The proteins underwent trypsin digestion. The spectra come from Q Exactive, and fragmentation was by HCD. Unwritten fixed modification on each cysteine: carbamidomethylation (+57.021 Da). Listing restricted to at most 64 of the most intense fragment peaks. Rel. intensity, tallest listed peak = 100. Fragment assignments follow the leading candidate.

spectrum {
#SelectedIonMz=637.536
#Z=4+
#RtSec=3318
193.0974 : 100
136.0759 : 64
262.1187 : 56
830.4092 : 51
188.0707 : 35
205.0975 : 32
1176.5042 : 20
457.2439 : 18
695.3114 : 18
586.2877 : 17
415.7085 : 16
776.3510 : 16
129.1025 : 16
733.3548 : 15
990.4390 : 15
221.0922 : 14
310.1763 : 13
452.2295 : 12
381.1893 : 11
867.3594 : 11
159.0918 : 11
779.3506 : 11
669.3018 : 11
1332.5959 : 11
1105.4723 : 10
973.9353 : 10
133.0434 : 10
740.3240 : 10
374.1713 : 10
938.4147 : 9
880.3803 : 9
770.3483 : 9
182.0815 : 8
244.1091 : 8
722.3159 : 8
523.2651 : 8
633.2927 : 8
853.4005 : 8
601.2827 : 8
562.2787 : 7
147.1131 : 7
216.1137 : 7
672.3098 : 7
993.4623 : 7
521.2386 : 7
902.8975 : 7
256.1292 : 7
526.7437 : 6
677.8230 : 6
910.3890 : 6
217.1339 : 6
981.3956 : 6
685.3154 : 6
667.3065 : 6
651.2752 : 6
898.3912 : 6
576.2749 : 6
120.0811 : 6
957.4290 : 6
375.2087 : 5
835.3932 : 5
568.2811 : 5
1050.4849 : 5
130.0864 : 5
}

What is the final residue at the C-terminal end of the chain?
K, lysine.

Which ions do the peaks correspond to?
mz,ion
147.1131,y1 +K
310.1763,y2 +Y
457.2439,y3 +F
586.2877,y4 +E
733.3548,y5 +F
830.4092,y6 +P
415.7085,y6^2+
990.4390,y7 +C
1105.4723,y8 +D
1176.5042,y9 +A
1332.5959,y11 +GV
902.8975,y16^2+
938.4147,y17^2+ +A
973.9353,y18^2+ +A
695.3114,y19^3+ +H
776.3510,y22^3+ +SGV
221.0922,b2 +GY
672.3098,b7
779.3506,b17^2+
129.1025,y1-H2O
130.0864,y1-NH3
568.2811,y4-H2O
770.3483,b17-H2O^2+
193.0974,a2
374.1713,int(PFE)
381.1893,int(SGVH)
521.2386,int(PFEF)
120.0811,Imm-F
133.0434,Imm-C(cam)
136.0759,Imm-Y

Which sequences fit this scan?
{"GYSGVHAAGDGDKGVADCPFEFYK": 0.99}

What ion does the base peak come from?
m/z 193.0974, ion a2, the first 2 residues (GY), charge 1+, minus CO.

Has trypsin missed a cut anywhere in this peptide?
Yes; the enzyme missed 1, after K13.